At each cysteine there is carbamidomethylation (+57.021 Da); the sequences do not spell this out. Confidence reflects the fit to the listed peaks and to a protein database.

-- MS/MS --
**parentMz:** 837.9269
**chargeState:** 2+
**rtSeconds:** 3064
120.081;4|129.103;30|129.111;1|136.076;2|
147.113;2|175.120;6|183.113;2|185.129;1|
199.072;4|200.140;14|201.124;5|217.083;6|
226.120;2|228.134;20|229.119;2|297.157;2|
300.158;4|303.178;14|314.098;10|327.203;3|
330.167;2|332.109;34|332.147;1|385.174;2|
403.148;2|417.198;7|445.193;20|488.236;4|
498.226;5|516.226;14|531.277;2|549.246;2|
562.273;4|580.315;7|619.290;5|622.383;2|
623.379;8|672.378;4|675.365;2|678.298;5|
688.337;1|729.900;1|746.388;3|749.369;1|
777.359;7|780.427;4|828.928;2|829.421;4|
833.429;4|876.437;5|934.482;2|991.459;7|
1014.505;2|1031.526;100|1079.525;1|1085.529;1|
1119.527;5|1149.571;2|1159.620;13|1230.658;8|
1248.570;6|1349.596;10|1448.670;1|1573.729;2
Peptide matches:
  DTDLAKPTSALSGGWR (prob. 0.99)
Formula: C72H115N21O25
Calculated monoisotopic mass: 1673.8373 Da
Intensity explained: 65%
Species: Myxococcus xanthus
Observed mass: 1673.839 Da
Residues the ladder does not order: D1-T2, S12-W15
Assignments:
* 175.120 = y1
* 183.113 = internal LS-H2O
* 185.129 = internal LA
* 199.072 = b2-H2O
* 200.140 = internal AK
* 201.124 = internal LS
* 217.083 = b2
* 229.119 = internal DL
* 300.158 = internal DLA
* 314.098 = b3-H2O
* 327.203 = internal KPT
* 330.167 = internal TDL
* 332.109 = b3
* 417.198 = a4
* 445.193 = b4
* 488.236 = a5
* 498.226 = b5-H2O
* 516.226 = b5
* 562.273 = y5
* 580.315 = y11++
* 672.378 = y13++
* 675.365 = y6
* 729.900 = y14++
* 746.388 = y7
* 828.928 = precursor-H2O++
* 829.421 = precursor-NH3++
* 833.429 = y8
* 934.482 = y9
* 1014.505 = y10-NH3
* 1031.526 = y10
* 1159.620 = y11
* 1230.658 = y12

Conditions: Taxonomy: Myxococcus xanthus DK 1622. Digestion: trypsin. Instrument of acquisition: Q Exactive.